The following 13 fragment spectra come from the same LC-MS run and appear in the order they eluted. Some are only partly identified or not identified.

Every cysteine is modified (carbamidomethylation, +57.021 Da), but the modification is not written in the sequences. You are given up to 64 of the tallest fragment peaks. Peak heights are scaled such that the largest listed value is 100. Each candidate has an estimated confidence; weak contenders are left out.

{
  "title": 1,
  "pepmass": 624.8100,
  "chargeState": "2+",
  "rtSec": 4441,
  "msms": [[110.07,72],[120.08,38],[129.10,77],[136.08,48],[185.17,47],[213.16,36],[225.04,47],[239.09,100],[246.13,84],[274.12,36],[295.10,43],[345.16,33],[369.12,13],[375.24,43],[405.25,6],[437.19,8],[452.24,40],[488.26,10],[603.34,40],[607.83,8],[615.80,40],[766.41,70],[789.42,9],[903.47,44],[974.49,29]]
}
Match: CLAHYLDLSR with an M+1 precursor
Confidence: 0.99
Calculated mass: 1246.6128 Da
Neutral mass: 1247.605 Da (M+1 peak)
Ions assigned:
ion	m/z
H immonium	110.07
Y immonium	136.08
a2	246.13
b2	274.12
b3	345.16
y3	375.24
b7^2+	437.19
y7^2+	452.24
y5	603.34
p-NH3^2+	615.80
y6	766.41
y7	903.47
y8	974.49

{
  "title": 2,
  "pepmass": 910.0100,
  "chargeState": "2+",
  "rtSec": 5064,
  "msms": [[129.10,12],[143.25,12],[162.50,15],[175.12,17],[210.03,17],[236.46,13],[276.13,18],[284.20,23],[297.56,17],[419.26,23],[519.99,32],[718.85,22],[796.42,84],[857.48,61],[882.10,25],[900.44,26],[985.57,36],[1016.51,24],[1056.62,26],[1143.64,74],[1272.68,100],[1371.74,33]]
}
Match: ILGYVESAKQEGGVVLR with an M+1 precursor
Confidence: 0.99
Calculated mass: 1817.0047 Da
Neutral mass: 1818.005 Da (M+1 peak)
Ions assigned:
ion	m/z
y1	175.12
b3	284.20
y15^2+	796.42
y8	857.48
y9	985.57
y10	1056.62
y11	1143.64
y12	1272.68
y13	1371.74

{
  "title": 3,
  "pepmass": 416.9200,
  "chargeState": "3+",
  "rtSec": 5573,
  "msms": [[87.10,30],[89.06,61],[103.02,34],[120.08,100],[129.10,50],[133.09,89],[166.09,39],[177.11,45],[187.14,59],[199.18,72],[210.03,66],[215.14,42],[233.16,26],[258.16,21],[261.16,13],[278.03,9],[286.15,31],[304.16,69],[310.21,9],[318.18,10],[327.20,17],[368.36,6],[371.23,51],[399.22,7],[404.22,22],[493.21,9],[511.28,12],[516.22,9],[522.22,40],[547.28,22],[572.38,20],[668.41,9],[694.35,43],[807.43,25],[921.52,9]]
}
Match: LLTLIFKDER with an M+1 precursor
Confidence: 0.99
Calculated mass: 1246.7285 Da
Neutral mass: 1247.738 Da (M+1 peak)
Ions assigned:
ion	m/z
F immonium	120.08
a2	199.18
y2-H2O	286.15
y2	304.16
b3-H2O	310.21
y6^2+	404.22
y8^2+	511.28
y4	547.28
y5	694.35
y6	807.43

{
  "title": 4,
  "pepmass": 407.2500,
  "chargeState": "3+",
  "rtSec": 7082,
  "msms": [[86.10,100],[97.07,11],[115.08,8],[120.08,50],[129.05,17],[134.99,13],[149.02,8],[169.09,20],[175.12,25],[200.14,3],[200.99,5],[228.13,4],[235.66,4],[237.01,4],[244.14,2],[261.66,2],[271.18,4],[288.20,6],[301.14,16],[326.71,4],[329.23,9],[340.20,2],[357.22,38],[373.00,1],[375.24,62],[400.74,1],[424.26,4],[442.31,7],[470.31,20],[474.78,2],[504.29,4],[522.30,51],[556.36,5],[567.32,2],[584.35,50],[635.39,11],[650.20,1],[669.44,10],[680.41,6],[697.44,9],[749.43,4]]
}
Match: RSILNLFSLR with an M+1 precursor
Confidence: 0.99
Calculated mass: 1217.7244 Da
Neutral mass: 1218.728 Da (M+1 peak)
Ions assigned:
ion	m/z
L/I immonium	86.10
F immonium	120.08
y1	175.12
LN-CO internal	200.14
LN internal	228.13
b4^2+	235.66
b2	244.14
y4^2+	261.66
y2-NH3	271.18
y2	288.20
a3	329.23
b3-NH3	340.20
b3	357.22
y3	375.24
a4	442.31
b4	470.31
y4-H2O	504.29
y4	522.30
a5	556.36
b5-NH3	567.32
b5	584.35
y5	635.39
a6	669.44
b6-NH3	680.41
b6	697.44
y6	749.43

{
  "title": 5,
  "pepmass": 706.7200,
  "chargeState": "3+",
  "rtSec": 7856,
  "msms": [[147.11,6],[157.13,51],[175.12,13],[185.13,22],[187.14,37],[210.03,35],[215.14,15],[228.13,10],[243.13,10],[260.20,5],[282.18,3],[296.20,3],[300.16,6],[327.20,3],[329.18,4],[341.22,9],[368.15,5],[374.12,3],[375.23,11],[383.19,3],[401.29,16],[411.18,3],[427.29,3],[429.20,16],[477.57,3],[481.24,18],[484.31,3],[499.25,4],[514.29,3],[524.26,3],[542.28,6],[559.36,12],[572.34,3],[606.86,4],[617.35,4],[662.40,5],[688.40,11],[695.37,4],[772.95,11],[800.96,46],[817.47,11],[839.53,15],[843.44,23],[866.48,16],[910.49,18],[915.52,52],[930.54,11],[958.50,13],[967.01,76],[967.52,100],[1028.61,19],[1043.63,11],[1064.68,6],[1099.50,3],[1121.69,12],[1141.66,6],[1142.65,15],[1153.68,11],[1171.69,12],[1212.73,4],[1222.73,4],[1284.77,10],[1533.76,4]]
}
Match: ALGGSMGGYTTGPKPLIDLLR with an M+1 precursor
Confidence: 0.99
Calculated mass: 2116.1351 Da
Neutral mass: 2117.138 Da (M+1 peak)
Ions assigned:
ion	m/z
a2	157.13
y1	175.12
b2	185.13
LGG internal	228.13
y3	401.29
y8^2+	484.31
y12^2+	662.40
y15^2+	800.96
y7	839.53
y16^2+	866.48
y19-NH3^2+	958.50
y19^2+	967.01
y19^2+ isotope	967.52
y9	1064.68
y10	1121.69
y11	1222.73

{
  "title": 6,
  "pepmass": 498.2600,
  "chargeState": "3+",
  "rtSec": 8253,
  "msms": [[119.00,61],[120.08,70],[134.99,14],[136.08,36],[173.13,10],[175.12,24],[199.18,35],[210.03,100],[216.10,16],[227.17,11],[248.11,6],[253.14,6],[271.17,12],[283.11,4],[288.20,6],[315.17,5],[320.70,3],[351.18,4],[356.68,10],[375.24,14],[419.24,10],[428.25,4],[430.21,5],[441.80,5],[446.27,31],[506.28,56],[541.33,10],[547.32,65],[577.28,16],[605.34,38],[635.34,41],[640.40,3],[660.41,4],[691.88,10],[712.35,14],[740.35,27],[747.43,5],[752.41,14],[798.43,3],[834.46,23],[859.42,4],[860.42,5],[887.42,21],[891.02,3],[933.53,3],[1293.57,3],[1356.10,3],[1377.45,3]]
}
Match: SRFWYFVSMLR with an M+1 precursor
Confidence: 0.99
Calculated mass: 1490.7493 Da
Neutral mass: 1491.758 Da (M+1 peak)
Ions assigned:
ion	m/z
F immonium	120.08
Y immonium	136.08
y1	175.12
y2-NH3	271.17
y2	288.20
y3	419.24
y4	506.28
b4	577.28
y5	605.34
a5	712.35
b5	740.35
y6	752.41
a6	859.42
a6 isotope	860.42
b6	887.42

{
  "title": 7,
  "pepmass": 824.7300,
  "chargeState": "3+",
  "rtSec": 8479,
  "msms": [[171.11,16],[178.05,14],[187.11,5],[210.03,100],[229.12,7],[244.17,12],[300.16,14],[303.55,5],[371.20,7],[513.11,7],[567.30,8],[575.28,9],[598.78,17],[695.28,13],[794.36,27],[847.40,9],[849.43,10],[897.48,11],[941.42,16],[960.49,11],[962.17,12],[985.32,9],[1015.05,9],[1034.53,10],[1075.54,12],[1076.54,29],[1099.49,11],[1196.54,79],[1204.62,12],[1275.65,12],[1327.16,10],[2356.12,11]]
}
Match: VKETIYDGLNAAPSAFVDMMNGK with an M+1 precursor
Confidence: 0.90
Calculated mass: 2470.1872 Da
Neutral mass: 2471.168 Da (M+1 peak)
Ions assigned:
ion	m/z
y2-NH3	187.11
b10^2+	567.30
y11^2+	598.78
y6	695.28
y7	794.36
b7	849.43
y8	941.42
y10	1099.49
y11	1196.54
b11	1204.62
b12	1275.65

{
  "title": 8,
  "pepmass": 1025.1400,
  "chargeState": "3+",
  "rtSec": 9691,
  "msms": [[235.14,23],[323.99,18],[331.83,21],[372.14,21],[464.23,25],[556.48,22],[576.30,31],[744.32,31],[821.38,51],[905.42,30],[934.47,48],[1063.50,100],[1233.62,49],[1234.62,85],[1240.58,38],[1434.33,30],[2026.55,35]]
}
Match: VYSEKEFDELCFEYGLELDEITSEK with an M+1 precursor
Confidence: 0.90
Calculated mass: 3071.3845 Da
Neutral mass: 3072.398 Da (M+1 peak)
Ions assigned:
ion	m/z
a2	235.14
y4	464.23
y7	821.38
y8	934.47
y9	1063.50
y11	1233.62
y11 isotope	1234.62
b10	1240.58

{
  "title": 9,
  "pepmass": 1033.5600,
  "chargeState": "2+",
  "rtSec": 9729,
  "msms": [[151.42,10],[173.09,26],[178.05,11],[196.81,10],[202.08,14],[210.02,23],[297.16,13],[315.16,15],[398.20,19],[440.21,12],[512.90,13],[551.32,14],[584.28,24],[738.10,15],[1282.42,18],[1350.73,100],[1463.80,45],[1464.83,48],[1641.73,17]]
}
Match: NSLTWIGGSIVASLDTFRK with an M+1 precursor
Confidence: 0.90
Calculated mass: 2064.1004 Da
Neutral mass: 2065.105 Da (M+1 peak)
Ions assigned:
ion	m/z
b2	202.08
b3-H2O	297.16
b3	315.16
b4-H2O	398.20
y4	551.32
b5-H2O	584.28
y13	1350.73
y14	1463.80

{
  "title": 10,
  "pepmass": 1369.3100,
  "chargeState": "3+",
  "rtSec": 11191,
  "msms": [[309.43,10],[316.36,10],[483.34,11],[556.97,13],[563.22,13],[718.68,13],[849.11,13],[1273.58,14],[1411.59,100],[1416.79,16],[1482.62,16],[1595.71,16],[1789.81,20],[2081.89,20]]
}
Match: LTDAGAMDYTIVVSATASDAAPLQFLAPYSGCAMGEHFR with an M+1 precursor
Confidence: 0.55
Neutral mass: 4104.908 Da (M+1 peak)
Ions assigned:
ion	m/z
y12	1411.59
y13	1482.62
y14	1595.71

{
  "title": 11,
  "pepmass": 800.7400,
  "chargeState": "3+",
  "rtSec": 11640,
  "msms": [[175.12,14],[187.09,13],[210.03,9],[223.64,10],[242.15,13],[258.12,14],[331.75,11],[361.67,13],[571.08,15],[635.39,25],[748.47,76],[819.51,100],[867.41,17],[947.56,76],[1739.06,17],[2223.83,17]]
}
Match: AWTDCLDKDSFIQAITVFIR with an M+1 precursor
Confidence: 0.90
Calculated mass: 2398.1991 Da
Neutral mass: 2399.198 Da (M+1 peak)
Ions assigned:
ion	m/z
y1	175.12
IQ internal	242.15
b2	258.12
y5	635.39
y6	748.47
y7	819.51
y8	947.56

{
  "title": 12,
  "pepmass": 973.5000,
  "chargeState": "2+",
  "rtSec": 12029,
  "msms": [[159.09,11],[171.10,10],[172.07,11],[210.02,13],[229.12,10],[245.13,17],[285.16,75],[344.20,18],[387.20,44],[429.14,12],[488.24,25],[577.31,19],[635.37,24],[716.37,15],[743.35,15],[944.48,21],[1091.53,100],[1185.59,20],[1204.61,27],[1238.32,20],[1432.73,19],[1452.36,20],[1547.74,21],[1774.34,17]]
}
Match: NGLIDDLIFLDDLTPDR with an M+1 precursor
Confidence: 0.99
Calculated mass: 1943.9840 Da
Neutral mass: 1944.985 Da (M+1 peak)
Ions assigned:
ion	m/z
b2	172.07
ID internal	229.12
b3	285.16
y3	387.20
y4	488.24
y6	716.37
y8	944.48
y9	1091.53
y10	1204.61
y12	1432.73
y13	1547.74

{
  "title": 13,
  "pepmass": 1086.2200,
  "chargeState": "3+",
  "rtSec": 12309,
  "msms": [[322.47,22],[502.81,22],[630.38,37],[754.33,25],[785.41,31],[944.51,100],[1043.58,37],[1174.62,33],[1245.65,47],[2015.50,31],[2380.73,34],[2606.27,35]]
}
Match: DKPFFPSLIEYM(ox)SSGPVVAMVWQGLDVVK with an M+1 precursor
Confidence: 0.60
Neutral mass: 3255.638 Da (M+1 peak)
Ions assigned:
ion	m/z
y6	630.38
y8	944.51
y9	1043.58
b10	1174.62
y11	1245.65

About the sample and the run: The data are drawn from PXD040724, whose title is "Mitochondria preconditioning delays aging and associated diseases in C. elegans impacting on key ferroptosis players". organism=Caenorhabditis elegans. The study asks whether mild iron depletion, through frataxin silencing or the iron chelator bipyridine, protects C. elegans against hypoxia-, age- and proteotoxicity-induced neuromuscular decline, possibly by counteracting ferroptosis. Proteomics of worm lysates was used to examine the mechanism. Recorded for this sample: material: whole worms; extract: tryptic digest of worm lysate. Proteins were proteolysed with trypsin. MS used: Q Exactive.